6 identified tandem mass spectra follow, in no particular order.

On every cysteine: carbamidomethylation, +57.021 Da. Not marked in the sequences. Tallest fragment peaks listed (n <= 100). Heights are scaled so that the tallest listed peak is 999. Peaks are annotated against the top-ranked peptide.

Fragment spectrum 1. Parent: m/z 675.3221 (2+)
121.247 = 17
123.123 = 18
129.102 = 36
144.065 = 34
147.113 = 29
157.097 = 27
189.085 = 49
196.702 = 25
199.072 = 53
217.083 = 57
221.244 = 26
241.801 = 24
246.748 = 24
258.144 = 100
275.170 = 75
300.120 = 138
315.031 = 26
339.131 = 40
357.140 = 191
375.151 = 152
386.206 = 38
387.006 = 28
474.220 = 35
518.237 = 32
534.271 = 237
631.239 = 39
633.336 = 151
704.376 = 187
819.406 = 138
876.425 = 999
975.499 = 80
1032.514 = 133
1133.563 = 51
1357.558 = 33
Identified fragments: 129.10 = y1-H2O, 147.11 = y1, 157.10 = int(GV), 189.09 = a2, 199.07 = b2-H2O, 217.08 = b2, 258.14 = y2-NH3, 275.17 = y2, 300.12 = b3-H2O, 357.14 = b4-H2O, 375.15 = b4, 386.21 = y3-NH3, 474.22 = b5, 534.27 = y4, 633.34 = y5, 704.38 = y6, 819.41 = y7, 876.43 = y8, 975.50 = y9, 1032.51 = y10, 1133.56 = y11
Call: DTTGVGN(deam)AVMQQK
Probability: 99%
Error: +0.3 ppm
Cleavages seen: 10 of 12
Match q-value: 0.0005
Stretches of unproven order: D1-T2, M10-Q11

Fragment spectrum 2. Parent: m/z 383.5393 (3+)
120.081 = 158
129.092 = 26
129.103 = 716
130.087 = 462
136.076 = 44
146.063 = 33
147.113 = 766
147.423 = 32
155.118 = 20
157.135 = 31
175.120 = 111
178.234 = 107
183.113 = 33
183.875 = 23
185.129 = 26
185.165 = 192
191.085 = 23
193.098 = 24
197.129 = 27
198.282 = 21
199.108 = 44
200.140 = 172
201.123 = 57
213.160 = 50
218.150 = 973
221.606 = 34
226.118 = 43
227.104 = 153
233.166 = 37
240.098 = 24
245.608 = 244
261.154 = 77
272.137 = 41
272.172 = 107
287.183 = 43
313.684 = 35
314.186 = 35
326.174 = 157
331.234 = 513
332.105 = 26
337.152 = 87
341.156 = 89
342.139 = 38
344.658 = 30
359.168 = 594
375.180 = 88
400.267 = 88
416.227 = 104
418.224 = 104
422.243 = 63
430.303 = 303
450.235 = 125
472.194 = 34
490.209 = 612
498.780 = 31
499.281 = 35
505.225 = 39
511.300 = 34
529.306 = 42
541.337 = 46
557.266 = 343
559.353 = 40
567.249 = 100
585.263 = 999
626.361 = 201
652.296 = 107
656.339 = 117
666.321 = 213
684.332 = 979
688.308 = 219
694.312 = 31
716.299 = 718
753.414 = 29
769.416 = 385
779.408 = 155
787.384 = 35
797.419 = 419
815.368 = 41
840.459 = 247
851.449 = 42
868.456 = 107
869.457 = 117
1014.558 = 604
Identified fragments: 129.10 = y1-H2O, 130.09 = y1-NH3, 147.11 = y1, 191.09 = a2, 200.14 = y2-H2O, 201.12 = y2-NH3, 218.15 = y2, 245.61 = b4^2+, 326.17 = int(PEV), 331.23 = y3, 341.16 = int(SRD-H2O), 359.17 = int(SRD), 375.18 = b3, 430.30 = y4, 472.19 = b4-H2O, 490.21 = b4, 498.78 = y9-H2O^2+, 499.28 = y9-H2O^2+ isotope, 541.34 = y5-H2O, 688.31 = a6, 716.30 = b6, 753.41 = y7-H2O, 815.37 = b7, 1014.56 = y9
Call: MSRDPEVIAK at M+3
Probability: 99%
Cleavages seen: 7 of 9
Stretches of unproven order: S2-R3, P5-E6

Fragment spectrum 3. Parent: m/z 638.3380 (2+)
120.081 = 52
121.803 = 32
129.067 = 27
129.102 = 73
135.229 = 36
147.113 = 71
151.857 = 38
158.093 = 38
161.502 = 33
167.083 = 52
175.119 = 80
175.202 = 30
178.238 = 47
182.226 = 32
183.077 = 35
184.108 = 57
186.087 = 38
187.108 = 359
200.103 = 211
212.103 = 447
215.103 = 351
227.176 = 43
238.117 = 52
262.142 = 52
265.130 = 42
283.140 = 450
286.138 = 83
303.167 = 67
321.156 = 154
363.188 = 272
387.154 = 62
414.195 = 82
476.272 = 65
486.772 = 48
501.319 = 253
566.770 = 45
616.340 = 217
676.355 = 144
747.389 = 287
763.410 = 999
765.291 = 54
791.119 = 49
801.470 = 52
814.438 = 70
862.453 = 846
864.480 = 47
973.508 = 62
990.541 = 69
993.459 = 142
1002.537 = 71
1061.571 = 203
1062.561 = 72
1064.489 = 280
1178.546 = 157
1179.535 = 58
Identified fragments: 120.08 = immonium F, 158.09 = y1-NH3, 175.12 = y1, 187.11 = a2, 215.10 = b2, 286.14 = b3, 414.20 = b4, 501.32 = y4, 616.34 = y5, 763.41 = y6, 973.51 = y8-NH3, 990.54 = y8, 1061.57 = y9
Call: DVAQVFN(deam)NVLR
Probability: 95%
Error: -0.4 ppm
Cleavages seen: 7 of 10
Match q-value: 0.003
Stretches of unproven order: D1-V2, N8-L10

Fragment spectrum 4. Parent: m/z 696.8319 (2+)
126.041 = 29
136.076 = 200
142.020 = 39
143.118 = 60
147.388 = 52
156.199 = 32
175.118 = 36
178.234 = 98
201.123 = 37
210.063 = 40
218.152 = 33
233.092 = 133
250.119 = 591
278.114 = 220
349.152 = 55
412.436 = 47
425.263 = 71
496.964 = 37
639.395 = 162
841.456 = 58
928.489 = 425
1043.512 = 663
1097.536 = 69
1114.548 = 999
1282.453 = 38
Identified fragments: 136.08 = immonium Y, 175.12 = y1, 250.12 = a2, 278.11 = b2, 349.15 = b3, 425.26 = y3, 639.40 = y5, 841.46 = y7, 928.49 = y8, 1043.51 = y9, 1097.54 = y10-NH3, 1114.55 = y10
Call: NYADSSDTIHLR at M+1
Probability: 99%
Cleavages seen: 7 of 11
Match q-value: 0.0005
Stretches of unproven order: N1-Y2, S6-D7, T8-I9, H10-L11

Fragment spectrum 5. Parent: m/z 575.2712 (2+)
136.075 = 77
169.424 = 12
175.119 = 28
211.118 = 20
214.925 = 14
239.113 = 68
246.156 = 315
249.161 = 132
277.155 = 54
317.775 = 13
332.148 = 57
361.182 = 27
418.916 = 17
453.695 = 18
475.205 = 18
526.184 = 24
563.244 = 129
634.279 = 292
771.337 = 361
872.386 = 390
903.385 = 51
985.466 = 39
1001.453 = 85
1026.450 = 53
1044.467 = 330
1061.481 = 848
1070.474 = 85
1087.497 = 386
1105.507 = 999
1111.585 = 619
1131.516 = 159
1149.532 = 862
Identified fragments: 136.08 = immonium Y, 175.12 = y1, 246.16 = y2, 249.16 = a2, 277.16 = b2, 361.18 = y3, 563.24 = y5, 634.28 = y6, 771.34 = y7, 872.39 = y8, 903.39 = b8, 985.47 = y9
Call: YLTHASDDAR at M+1
Probability: 99%
Cleavages seen: 8 of 9
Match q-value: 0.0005
Stretches of unproven order: S6-D7

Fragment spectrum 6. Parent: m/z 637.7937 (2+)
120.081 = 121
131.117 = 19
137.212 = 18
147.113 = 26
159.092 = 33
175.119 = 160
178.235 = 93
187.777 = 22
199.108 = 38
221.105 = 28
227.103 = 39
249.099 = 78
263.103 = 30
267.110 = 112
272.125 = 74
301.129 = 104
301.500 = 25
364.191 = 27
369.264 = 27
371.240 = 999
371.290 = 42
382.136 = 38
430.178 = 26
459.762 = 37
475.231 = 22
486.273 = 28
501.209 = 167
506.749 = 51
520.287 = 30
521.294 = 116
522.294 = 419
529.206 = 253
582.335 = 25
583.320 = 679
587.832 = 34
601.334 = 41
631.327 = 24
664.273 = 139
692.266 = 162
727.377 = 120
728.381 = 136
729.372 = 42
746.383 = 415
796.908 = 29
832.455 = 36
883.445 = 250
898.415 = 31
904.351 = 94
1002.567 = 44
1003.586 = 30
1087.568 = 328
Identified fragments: 120.08 = immonium F, 175.12 = y1, 249.10 = int(EH-H2O), 263.10 = b2, 267.11 = int(EH), 301.13 = int(HY), 371.24 = y3, 382.14 = int(DEH), 486.27 = y4, 501.21 = b8^2+, 506.75 = y8^2+, 529.21 = b4, 583.32 = y5, 664.27 = a5, 692.27 = b5, 728.38 = y6-H2O, 746.38 = y6, 883.45 = y7, 904.35 = b7
Call: FDEHYPDPVR
Probability: 99%
Error: +0.1 ppm
Cleavages seen: 8 of 9
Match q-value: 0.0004
Termini: one end was not made by the enzyme
Stretches of unproven order: F1-D2

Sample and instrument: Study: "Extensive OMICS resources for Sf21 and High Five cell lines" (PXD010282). The study's record names Spodoptera frugiperda and Trichoplusia ni. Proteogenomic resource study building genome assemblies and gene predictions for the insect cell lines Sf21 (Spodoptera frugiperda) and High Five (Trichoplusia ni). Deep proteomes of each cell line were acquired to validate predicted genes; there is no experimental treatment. Proteolysis: trypsin. Note that fragments of known charge are reported as if singly charged.